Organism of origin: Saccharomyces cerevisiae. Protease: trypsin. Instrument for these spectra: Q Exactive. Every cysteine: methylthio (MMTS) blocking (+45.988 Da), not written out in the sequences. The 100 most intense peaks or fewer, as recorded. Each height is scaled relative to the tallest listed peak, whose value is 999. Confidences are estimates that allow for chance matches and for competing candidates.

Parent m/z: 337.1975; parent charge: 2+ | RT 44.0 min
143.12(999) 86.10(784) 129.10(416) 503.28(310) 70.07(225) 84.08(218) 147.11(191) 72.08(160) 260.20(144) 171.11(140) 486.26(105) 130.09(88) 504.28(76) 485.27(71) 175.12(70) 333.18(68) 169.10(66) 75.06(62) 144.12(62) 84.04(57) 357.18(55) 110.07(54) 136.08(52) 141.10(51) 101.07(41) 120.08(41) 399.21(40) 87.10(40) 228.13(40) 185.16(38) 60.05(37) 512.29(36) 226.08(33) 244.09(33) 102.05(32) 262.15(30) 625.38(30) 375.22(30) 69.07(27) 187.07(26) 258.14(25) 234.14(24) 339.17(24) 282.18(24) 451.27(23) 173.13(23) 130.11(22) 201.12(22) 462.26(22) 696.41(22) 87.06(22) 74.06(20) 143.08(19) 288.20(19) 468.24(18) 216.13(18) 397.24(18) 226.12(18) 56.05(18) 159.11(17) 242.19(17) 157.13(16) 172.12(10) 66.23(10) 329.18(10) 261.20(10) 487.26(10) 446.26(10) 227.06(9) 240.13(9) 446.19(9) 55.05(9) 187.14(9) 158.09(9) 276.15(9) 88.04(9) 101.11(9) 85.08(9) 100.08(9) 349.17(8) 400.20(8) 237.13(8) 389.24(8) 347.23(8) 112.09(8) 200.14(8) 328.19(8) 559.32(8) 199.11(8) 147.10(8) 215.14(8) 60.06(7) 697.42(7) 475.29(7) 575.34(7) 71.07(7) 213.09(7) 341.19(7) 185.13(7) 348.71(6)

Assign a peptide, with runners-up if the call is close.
{"GIGLGEK": "highly likely, 85%"}

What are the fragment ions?
- 147.11: y1 +K
- 276.15: y2 +E
- 333.18: y3 +G
- 446.26: y4 +L
- 503.28: y5 +G
- 171.11: b2 +GI
- 228.13: b3 +G
- 129.10: y1-H2O
- 130.09: y1-NH3
- 258.14: y2-H2O
- 485.27: y5-H2O
- 486.26: y5-NH3
- 143.12: a2
- 200.14: a3
- 328.19: precursor-H2O²⁺
- 187.07: GE internal
- 357.18: GLGE internal
- 84.04: immonium E-H2O
- 84.08: immonium K-NH3
- 86.10: immonium L/I
- 101.11: immonium K
- 102.05: immonium E
- 85.08: immonium K-NH3 M+1
- 87.10: immonium L/I M+1
- 130.11: y1-H2O M+1
- 144.12: a2 M+1
- 172.12: b2 M+1
- 487.26: y5-NH3 M+1
- 504.28: y5 M+1

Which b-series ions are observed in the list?
b2 and b3.

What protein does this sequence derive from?
GTP cyclohydrolase-2 (RIB1, P38066), residues 200 to 206.

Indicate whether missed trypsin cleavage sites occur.
No, none.